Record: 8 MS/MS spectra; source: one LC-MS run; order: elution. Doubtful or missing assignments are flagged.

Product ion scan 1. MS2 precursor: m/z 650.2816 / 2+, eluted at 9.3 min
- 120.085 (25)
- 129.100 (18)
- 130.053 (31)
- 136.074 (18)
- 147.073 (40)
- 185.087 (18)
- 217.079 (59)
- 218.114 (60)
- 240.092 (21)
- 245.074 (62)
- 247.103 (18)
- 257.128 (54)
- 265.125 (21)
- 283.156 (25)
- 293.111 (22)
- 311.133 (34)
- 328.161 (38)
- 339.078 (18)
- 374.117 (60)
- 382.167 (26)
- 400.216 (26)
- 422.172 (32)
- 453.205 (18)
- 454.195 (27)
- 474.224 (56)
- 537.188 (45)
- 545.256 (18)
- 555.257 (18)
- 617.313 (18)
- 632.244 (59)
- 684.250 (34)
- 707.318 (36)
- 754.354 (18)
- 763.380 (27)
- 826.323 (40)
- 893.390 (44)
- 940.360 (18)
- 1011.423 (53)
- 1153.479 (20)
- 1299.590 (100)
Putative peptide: DEEYFAANAAAQ [probable, 90%]
Fragment annotation:
ion	m/z
imm. Y	136.074
a2	217.079
y2	218.114
b2	245.074
internal EY	293.111
internal AANA	328.161
b3	374.117
y5	474.224
b4	537.188
b5	684.250
y8	763.380
b7	826.323
b8	940.360
b9	1011.423
b11	1153.479

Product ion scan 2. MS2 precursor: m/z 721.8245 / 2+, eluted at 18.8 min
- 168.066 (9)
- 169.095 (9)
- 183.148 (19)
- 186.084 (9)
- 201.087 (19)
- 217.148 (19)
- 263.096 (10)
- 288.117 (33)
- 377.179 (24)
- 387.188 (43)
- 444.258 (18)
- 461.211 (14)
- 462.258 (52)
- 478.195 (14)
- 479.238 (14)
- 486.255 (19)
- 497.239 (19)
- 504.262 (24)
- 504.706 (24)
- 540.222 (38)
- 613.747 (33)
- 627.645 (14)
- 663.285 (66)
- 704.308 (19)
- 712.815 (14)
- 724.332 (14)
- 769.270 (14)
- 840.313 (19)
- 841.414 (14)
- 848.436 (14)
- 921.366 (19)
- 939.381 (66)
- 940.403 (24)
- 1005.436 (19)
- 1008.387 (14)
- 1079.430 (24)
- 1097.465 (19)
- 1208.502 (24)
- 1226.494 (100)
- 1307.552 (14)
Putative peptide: ASS[Phospho]PTASSAVSAEVV [uncertain, 60%]; alternatively AS[Phospho]SPTASSAVSAEVV [outside chance, 15%]; alternatively ASSPT[Phospho]ASSAVSAEVV [outside chance, 10%]
The site of the modification is ambiguous.
Fragment annotation for the first candidate:
ion	m/z
internal AE	201.087
internal SAE	288.117
internal VSAE	387.188
y5-18	486.255
b6-98	497.239
y5	504.262
p-18^2	712.815
b8	769.270
b9	840.313
y9	848.436
b10-18	921.366
b10	939.381
b12-18	1079.430
b13	1226.494
b14-18	1307.552

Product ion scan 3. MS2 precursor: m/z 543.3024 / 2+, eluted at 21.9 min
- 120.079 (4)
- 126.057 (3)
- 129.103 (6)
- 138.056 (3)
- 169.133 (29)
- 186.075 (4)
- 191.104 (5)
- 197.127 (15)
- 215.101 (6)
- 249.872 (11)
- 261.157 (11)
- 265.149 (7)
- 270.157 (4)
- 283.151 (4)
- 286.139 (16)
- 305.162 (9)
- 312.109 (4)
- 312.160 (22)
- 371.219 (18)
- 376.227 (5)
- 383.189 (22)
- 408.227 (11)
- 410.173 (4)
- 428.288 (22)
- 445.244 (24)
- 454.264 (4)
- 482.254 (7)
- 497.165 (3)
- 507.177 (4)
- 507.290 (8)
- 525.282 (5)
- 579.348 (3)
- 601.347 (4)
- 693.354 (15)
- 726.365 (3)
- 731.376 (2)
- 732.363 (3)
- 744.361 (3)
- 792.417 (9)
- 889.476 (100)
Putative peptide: PVPVDAVFNK [secure, 99%]
Fragment annotation:
ion	m/z
imm. F	120.079
y1-18	129.103
a2	169.133
b2	197.127
internal VD	215.101
y2	261.157
internal VDA	286.139
internal PVDA	383.189
y3	408.227
y8^2	445.244
y4	507.290
y6	693.354
y7	792.417
y8	889.476

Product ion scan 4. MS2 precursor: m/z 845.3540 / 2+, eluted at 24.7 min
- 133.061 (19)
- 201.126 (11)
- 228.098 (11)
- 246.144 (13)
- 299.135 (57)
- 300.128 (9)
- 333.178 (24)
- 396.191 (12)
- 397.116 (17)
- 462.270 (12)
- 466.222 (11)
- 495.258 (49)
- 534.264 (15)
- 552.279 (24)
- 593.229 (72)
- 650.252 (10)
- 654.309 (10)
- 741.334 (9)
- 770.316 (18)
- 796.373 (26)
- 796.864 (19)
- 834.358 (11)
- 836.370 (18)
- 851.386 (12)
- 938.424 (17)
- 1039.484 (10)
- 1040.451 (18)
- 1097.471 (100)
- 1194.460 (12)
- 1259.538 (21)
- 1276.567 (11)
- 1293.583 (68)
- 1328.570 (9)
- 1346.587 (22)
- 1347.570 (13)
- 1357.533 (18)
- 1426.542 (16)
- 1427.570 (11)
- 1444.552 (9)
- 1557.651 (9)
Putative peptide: T[Phospho]GSAPVGPDSSTGYSLN [favoured, 75%]; alternatively TGS[Phospho]APVGPDSSTGYSLN [outside chance, 20%]
The site of the modification is ambiguous.
Fragment annotation for the first candidate:
ion	m/z
y1	133.061
b3-98	228.098
y2	246.144
b4-98	299.135
y3	333.178
b5-98	396.191
b4	397.116
b6-98	495.258
b7-98	552.279
b6	593.229
b7	650.252
y6	654.309
y7	741.334
p-98^2	796.373
b10-98	851.386
b11-98	938.424
b12-98	1039.484
y10	1040.451
y11	1097.471
b13	1194.460
b14-98	1259.538
y13-17	1276.567
y13	1293.583
b15-98	1346.587
b14	1357.533
b15-18	1426.542
b15	1444.552
b16	1557.651

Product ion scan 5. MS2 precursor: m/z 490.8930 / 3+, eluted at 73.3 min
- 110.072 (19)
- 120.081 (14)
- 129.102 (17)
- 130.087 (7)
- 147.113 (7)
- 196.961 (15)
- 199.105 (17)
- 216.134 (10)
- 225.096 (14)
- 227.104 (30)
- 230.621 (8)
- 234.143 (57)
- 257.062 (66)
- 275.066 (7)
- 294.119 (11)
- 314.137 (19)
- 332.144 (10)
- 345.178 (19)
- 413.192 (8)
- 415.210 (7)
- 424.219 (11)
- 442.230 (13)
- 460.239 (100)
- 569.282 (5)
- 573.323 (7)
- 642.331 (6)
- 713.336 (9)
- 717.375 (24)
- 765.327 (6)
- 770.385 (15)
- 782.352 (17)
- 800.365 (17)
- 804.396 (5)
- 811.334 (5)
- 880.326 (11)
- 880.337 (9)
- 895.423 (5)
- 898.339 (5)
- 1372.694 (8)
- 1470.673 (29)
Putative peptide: KS[Phospho]HSFSGSIPESK [uncertain, 50%]; alternatively KSHS[Phospho]FSGSIPESK [uncertain, 40%]; alternatively KSHSFS[Phospho]GSIPESK [outside chance, 5%]
The site of the modification is ambiguous.
Fragment annotation for the first candidate:
ion	m/z
imm. H	110.072
imm. F	120.081
y1-18	129.102
y1-17	130.087
y1	147.113
internal PE-28	199.105
y2-18	216.134
internal HS	225.096
internal PE	227.104
y4^2	230.621
y2	234.143
y3-18	345.178
y4-18	442.230
y4	460.239
b5-98	569.282
y5	573.323
y6-18	642.331
b7-98	713.336
y7	717.375
b8-98	800.365
y8	804.396
b8-18	880.337
b8	898.339

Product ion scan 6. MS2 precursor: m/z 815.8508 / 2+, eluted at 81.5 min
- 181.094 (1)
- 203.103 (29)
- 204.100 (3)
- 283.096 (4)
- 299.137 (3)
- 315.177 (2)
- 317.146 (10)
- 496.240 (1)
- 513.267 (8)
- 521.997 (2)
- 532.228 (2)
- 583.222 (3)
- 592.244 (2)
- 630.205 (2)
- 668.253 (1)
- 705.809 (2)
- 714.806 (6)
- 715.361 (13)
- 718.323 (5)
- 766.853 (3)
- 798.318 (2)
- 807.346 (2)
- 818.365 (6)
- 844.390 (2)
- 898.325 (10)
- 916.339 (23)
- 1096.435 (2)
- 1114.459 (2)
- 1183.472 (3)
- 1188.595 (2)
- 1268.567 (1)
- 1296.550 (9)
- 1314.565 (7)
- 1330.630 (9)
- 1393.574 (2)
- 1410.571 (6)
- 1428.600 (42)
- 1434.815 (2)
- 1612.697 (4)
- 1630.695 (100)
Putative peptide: TRSSSS[Phospho]TEPTSLNPS [outside chance, 20%]; alternatively TRSS[Phospho]SSTEPTSLNPS [outside chance, 20%]; alternatively TRS[Phospho]SSSTEPTSLNPS [outside chance, 20%]; alternatively TRSSS[Phospho]STEPTSLNPS [outside chance, 20%]
The site of the modification is ambiguous.
Fragment annotation for the first candidate:
ion	m/z
y2	203.103
y3-18	299.137
y3	317.146
internal PTSLN	513.267
b11-18^2	592.244
b6-18	668.253
b13-18^2	705.809
b13^2	714.806
y7	715.361
p-98^2	766.853
p-17^2	807.346
b8-98	818.365
b8-18	898.325
b8	916.339
b10-18	1096.435
b10	1114.459
b11-18	1183.472
b12-18	1296.550
b12	1314.565
b13-98	1330.630
b13-18	1410.571
b13	1428.600
p	1630.695

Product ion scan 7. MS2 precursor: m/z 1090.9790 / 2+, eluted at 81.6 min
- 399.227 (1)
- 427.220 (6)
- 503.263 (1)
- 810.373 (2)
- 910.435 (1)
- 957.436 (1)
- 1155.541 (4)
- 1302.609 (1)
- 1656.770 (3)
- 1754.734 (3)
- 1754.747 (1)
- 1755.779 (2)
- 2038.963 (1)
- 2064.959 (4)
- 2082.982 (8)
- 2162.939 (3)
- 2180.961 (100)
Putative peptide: PSLEPSTS[Phospho]FPTFGSYAGNNK [uncertain, 40%]; alternatively PSLEPS[Phospho]TSFPTFGSYAGNNK [outside chance, 30%]; alternatively PSLEPST[Phospho]SFPTFGSYAGNNK [outside chance, 15%]
The site of the modification is ambiguous.
Fragment annotation for the first candidate:
ion	m/z
b4	427.220
y5	503.263
y8	810.373
y9	957.436
y11	1155.541
y12	1302.609
y16-98	1656.770
y16	1754.747
p	2180.961

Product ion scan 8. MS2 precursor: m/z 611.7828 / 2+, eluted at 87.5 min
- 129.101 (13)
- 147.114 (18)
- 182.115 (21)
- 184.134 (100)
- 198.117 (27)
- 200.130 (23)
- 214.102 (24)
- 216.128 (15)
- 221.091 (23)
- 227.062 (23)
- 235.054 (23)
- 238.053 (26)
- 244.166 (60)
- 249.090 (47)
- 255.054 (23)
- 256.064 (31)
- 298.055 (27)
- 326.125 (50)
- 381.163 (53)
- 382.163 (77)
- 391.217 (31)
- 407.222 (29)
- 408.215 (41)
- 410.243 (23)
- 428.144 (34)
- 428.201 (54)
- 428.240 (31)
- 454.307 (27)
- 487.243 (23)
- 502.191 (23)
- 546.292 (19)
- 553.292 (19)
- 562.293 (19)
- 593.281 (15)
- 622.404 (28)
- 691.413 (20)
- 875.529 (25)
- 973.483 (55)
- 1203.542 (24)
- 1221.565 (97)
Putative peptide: M[Oxidation]TPSS[Phospho]PAPLPK as its M+1 isotope [uncertain, 60%]; alternatively M[Oxidation]TPS[Phospho]SPAPLPK as its M+1 isotope [outside chance, 5%]
The site of the modification is ambiguous.
Fragment annotation for the first candidate:
ion	m/z
y1	147.114
y2	244.166
b2	249.090
y4	454.307
y9^2	487.243
b5-98	502.191
p-98^2	562.293
y6	622.404
y7-98	691.413
y9	973.483
p	1221.565

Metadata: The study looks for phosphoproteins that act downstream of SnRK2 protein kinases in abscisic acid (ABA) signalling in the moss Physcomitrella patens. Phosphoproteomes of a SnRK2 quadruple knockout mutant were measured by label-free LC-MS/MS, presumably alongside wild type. Recorded for this sample: organism: Physcomitrella patens. The digestion used trypsin. Recorded on TripleTOF 5600.